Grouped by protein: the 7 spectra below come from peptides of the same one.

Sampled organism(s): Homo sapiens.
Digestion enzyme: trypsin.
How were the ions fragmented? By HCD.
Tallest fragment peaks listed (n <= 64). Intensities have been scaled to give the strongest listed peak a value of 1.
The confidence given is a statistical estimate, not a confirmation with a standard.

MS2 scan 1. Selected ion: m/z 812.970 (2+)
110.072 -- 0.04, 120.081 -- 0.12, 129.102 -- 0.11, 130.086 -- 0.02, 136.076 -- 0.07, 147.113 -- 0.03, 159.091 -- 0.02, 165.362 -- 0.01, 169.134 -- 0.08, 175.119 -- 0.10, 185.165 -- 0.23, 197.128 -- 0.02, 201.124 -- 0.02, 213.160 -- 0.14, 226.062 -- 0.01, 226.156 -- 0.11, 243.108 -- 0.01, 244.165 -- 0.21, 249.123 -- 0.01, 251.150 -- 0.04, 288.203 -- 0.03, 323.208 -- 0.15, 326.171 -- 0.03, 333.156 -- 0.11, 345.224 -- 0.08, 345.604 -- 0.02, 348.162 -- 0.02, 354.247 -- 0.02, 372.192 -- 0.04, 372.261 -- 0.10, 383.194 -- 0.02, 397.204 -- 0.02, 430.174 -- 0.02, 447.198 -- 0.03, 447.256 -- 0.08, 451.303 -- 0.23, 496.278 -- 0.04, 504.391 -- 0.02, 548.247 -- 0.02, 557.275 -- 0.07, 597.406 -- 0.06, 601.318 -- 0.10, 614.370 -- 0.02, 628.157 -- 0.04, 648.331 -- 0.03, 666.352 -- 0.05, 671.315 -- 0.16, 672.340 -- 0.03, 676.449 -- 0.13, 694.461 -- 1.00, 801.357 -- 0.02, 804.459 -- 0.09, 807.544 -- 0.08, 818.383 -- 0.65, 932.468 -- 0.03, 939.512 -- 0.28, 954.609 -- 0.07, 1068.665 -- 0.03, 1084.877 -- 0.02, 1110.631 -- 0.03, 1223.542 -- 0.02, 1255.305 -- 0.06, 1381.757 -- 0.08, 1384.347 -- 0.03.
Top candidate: [Gln->pyro-Glu]-QIFGQNFIPPKKPK (0.90)
Peak annotations:
120.081,immonium F
129.102,y1-H2O
130.086,y1-NH3
147.113,y1
197.128,a2
226.156,y2-H2O
243.108,internal QN
244.165,y2
323.208,internal PPK
333.156,internal FGQ
354.247,y3-H2O
372.192,b3
372.261,y3
447.198,internal FGQN
451.303,internal PPKK
557.275,b5
597.406,y5
671.315,b6
694.461,y6
801.357,b7-NH3
804.459,parent-NH3 2+
807.544,y7
818.383,b7
954.609,y8
1068.665,y9
1381.757,b12

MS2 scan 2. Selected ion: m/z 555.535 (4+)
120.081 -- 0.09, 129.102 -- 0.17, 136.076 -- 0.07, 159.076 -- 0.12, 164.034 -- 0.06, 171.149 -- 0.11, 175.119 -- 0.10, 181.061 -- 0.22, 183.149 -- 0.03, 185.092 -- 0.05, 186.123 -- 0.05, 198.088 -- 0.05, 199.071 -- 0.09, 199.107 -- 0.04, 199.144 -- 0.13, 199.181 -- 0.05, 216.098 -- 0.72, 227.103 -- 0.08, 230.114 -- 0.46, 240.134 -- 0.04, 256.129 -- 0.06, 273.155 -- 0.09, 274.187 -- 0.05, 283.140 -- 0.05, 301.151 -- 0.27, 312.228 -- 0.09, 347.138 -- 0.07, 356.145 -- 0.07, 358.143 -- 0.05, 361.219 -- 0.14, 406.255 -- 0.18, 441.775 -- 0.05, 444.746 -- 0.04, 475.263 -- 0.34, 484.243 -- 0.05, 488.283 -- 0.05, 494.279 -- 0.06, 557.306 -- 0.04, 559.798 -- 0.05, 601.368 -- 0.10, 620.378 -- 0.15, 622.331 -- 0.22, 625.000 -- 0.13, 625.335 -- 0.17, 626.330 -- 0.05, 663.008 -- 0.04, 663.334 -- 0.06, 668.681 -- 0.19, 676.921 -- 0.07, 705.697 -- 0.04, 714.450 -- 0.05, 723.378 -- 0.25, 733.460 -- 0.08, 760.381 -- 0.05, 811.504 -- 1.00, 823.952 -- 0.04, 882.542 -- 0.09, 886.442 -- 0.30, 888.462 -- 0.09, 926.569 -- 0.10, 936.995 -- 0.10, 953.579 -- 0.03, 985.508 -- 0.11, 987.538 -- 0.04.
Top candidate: SQMPEEKLYKVYTFNSVR (0.99)
Peak annotations:
120.081,immonium F
136.076,immonium Y
175.119,y1
198.088,b2-H2O
199.071,b2-NH3
216.098,b2
274.187,y2
283.140,internal NSV-H2O
301.151,internal NSV
347.138,b3
356.145,internal PEE
358.143,internal MPE
361.219,y3
475.263,y4
484.243,internal PEEK
557.306,y9 2+
622.331,y5
625.000,y15 3+
625.335,y15 3+ iso1
668.681,y16 3+
723.378,y6
823.952,y13 2+
886.442,y7
888.462,y14 2+
936.995,y15 2+
985.508,y8

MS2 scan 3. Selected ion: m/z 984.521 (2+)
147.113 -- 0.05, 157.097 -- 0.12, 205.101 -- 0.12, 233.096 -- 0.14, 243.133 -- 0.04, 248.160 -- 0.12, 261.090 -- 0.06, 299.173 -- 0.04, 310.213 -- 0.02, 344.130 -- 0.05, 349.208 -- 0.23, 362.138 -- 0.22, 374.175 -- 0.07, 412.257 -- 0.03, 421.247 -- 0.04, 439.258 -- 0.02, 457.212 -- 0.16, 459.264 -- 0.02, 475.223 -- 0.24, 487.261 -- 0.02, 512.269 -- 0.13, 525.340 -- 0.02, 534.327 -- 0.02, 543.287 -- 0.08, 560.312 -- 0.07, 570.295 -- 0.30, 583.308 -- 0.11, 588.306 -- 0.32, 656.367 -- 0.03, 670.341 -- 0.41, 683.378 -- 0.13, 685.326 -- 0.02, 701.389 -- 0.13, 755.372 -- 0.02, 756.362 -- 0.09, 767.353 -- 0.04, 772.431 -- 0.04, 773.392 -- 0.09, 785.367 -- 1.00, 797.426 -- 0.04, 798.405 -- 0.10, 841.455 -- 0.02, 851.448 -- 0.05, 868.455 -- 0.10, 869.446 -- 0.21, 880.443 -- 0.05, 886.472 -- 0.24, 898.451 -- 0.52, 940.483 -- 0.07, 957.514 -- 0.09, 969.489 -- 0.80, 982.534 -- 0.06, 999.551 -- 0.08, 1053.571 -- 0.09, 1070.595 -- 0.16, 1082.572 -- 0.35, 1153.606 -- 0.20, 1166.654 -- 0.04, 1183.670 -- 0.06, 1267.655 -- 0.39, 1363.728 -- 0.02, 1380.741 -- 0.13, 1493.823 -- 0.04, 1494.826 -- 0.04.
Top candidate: TMELLINAIAIN[Deamidated]SAYTTK (0.99)
Peak annotations:
147.113,y1
205.101,a2
233.096,b2
243.133,internal EL
248.160,y2
261.090,internal ME
299.173,internal INA
344.130,b3-H2O
349.208,y3
362.138,b3
374.175,internal MEL
412.257,internal LINA
457.212,b4-H2O
475.223,b4
487.261,internal MELL
512.269,y4
560.312,a5
570.295,b5-H2O
583.308,y5
588.306,b5
670.341,y6
683.378,b6-H2O
701.389,b6
767.353,y7-H2O
785.367,y7
797.426,b7-H2O
798.405,b7-NH3
868.455,b8-H2O
869.446,b8-NH3
880.443,y8-H2O
886.472,b8
898.451,y8
969.489,y9
982.534,b9-NH3
999.551,b9
1053.571,b10-NH3
1070.595,b10
1082.572,y10
1153.606,y11
1166.654,b11-NH3
1183.670,b11
1267.655,y12
1380.741,y13
1493.823,y14
1494.826,y14 iso1

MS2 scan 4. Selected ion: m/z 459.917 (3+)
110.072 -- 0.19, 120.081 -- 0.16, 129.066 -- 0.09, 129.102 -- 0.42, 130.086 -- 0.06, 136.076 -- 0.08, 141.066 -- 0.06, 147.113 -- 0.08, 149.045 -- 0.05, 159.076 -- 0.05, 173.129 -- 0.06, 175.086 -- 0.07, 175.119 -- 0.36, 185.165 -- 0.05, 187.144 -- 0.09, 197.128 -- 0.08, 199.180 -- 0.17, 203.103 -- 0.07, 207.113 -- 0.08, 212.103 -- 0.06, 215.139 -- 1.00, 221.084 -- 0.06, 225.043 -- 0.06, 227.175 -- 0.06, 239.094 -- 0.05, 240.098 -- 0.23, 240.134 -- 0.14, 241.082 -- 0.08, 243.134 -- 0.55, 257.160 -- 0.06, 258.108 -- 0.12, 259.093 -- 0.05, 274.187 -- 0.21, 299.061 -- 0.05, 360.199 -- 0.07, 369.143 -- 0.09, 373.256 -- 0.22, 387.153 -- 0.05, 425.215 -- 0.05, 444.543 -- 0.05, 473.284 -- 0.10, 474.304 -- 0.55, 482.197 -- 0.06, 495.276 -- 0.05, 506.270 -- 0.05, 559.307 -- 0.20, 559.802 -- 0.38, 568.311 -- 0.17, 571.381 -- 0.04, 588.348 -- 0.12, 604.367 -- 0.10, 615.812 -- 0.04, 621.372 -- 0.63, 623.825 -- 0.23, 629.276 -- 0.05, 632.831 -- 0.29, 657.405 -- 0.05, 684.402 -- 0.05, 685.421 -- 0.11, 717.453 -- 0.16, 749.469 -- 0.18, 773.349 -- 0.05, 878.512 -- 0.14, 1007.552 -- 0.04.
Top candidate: IEQEQ[Deamidated]KFTVVR (0.98)
Peak annotations:
120.081,immonium F
175.119,y1
215.139,a2
240.098,internal EQ-H2O
241.082,internal EQ[Deamidated]-H2O
243.134,b2
257.160,y2-NH3
258.108,internal EQ
259.093,internal EQ[Deamidated]
274.187,y2
369.143,internal EQE-H2O
373.256,y3
387.153,internal EQE
474.304,y4
495.276,y8-H2O 2+
559.307,y9-H2O 2+
559.802,y9-NH3 2+
568.311,y9 2+
621.372,y5
623.825,y10-H2O 2+
629.276,b5
632.831,y10 2+
749.469,y6
878.512,y7
1007.552,y8

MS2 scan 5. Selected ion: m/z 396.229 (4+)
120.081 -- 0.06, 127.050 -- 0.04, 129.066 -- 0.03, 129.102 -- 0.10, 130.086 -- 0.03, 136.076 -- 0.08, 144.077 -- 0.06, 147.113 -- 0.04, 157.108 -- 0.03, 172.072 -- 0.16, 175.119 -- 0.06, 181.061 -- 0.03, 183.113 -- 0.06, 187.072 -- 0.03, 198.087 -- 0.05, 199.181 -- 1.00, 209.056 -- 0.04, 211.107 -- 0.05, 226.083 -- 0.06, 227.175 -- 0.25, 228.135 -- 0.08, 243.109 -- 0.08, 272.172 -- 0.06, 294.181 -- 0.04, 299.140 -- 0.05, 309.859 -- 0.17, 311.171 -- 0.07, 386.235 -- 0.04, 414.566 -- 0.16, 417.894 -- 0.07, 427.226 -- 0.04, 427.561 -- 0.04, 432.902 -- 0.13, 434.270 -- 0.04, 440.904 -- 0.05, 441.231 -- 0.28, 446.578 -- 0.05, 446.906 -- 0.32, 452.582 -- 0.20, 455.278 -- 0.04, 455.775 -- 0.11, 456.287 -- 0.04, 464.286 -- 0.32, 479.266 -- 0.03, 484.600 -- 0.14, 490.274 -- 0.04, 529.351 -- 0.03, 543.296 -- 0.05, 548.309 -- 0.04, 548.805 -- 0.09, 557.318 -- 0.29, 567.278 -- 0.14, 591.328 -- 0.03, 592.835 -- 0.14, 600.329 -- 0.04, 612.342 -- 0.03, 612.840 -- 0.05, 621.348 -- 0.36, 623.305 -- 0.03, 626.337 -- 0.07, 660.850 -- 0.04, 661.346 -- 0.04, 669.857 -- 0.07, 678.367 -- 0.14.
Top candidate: ILNGAGEPRVFRPR (0.99)
Peak annotations:
120.081,immonium F
129.066,internal GA
144.077,internal NG-CO
157.108,y1-H2O
172.072,internal NG
175.119,y1
187.072,internal GE
199.181,a2
227.175,b2
228.135,internal LN
243.109,internal NGA
272.172,y2
309.859,y7 3+
414.566,y11 3+
452.582,y12 3+
455.775,y7-NH3 2+
464.286,y7 2+
490.274,y13 3+
548.309,y9-H2O 2+
548.805,y9-NH3 2+
557.318,y9 2+
592.835,y10 2+
612.342,y11-H2O 2+
612.840,y11-H2O 2+ iso1
621.348,y11 2+
669.857,y12-NH3 2+
678.367,y12 2+

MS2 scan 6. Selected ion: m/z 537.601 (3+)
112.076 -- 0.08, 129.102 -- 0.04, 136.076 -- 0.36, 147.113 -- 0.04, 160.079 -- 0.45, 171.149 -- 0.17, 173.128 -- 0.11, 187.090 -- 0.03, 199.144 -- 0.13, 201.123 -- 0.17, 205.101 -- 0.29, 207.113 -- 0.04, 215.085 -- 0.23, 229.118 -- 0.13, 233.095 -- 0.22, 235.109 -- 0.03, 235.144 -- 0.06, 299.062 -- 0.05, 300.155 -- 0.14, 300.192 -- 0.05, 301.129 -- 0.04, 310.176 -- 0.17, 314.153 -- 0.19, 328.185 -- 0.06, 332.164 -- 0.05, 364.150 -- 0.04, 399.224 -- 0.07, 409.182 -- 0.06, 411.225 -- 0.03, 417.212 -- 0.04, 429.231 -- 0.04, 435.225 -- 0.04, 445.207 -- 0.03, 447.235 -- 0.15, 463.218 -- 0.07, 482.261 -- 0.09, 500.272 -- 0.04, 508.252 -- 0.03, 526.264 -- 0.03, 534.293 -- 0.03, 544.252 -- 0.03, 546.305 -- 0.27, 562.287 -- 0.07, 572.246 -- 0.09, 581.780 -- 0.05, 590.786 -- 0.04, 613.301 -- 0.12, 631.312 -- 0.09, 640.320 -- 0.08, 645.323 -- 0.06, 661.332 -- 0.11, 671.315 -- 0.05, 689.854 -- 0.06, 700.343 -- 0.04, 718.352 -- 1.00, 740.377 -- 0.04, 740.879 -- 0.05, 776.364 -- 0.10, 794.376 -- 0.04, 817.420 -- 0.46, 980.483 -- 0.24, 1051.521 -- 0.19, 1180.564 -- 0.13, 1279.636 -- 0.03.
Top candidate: MTVVQ[Deamidated]AYVGDVHYK (0.99)
Peak annotations:
129.102,y1-H2O
136.076,immonium Y
147.113,y1
171.149,internal VV-CO
173.128,internal TV-CO
199.144,internal VV
201.123,internal TV
205.101,a2
207.113,internal AY-CO
215.085,b2-H2O
229.118,internal VQ[Deamidated]
233.095,b2
235.109,internal AY
300.155,internal VQ[Deamidated]A
300.192,internal TVV
301.129,internal HY
310.176,y2
314.153,b3-H2O
328.185,internal VVQ[Deamidated]
332.164,b3
364.150,internal Q[Deamidated]AY
399.224,internal VVQ[Deamidated]A
409.182,internal GDVH
447.235,y3
463.218,internal VQ[Deamidated]AY
526.264,y9 2+
546.305,y4
581.780,y10-H2O 2+
590.786,y10 2+
613.301,b6-H2O
631.312,b6
640.320,y11 2+
661.332,y5
689.854,y12 2+
700.343,y6-H2O
718.352,y6
740.377,y13 2+
740.879,y13 2+ iso1
776.364,b7-H2O
794.376,b7
817.420,y7
980.483,y8
1051.521,y9
1180.564,y10
1279.636,y11

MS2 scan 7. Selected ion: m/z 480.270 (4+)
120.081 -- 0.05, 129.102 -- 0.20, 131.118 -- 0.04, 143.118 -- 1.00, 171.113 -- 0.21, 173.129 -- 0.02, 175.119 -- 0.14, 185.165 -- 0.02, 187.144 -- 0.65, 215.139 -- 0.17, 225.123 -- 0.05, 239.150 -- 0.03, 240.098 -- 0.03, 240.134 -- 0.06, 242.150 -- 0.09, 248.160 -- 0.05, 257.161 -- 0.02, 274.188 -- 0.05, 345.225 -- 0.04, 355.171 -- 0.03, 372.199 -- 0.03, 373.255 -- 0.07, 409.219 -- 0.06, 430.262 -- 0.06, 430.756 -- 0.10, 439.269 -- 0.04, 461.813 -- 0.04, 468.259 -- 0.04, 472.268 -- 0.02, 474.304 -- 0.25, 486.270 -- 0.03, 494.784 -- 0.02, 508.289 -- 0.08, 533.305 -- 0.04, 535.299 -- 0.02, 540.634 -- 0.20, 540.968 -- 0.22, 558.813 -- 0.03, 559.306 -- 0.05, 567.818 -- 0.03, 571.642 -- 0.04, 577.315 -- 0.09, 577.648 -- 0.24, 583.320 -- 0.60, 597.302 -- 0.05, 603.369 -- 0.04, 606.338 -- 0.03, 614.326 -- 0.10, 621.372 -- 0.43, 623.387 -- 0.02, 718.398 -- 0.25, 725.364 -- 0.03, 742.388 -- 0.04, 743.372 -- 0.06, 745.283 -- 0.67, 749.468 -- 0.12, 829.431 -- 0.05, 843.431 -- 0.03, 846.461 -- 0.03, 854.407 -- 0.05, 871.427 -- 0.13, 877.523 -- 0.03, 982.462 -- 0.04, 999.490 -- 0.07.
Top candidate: GLQSRIEQEQKFTVVR (0.99)
Peak annotations:
120.081,immonium F
143.118,a2
171.113,b2
175.119,y1
242.150,internal LQ
257.161,y2-NH3
274.188,y2
372.199,internal QSR
373.255,y3
430.262,y7-H2O 2+
430.756,y7-NH3 2+
439.269,y7 2+
474.304,y4
486.270,internal SRIE
494.784,y8-H2O 2+
540.634,y13 3+
540.968,y13 3+ iso1
558.813,y9-H2O 2+
559.306,y9-NH3 2+
567.818,y9 2+
583.320,y14 3+
621.372,y5
749.468,y6
877.523,y7

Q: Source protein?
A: Plasma membrane calcium-transporting ATPase 2 (ATP2B2, Q01814).

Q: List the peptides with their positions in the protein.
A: QIFGQNFIPPKKPK (80-93), GLQSRIEQEQKFTVVR (181-196), IEQEQKFTVVR (186-196), MTVVQAYVGDVHYK (509-522), TMELLINAIAINSAYTTK (534-551), SQMPEEKLYKVYTFNSVR (589-606), ILNGAGEPRVFRPR (638-651).

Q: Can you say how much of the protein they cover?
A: The coverage comes to 94 of 1243 residues, or 8%.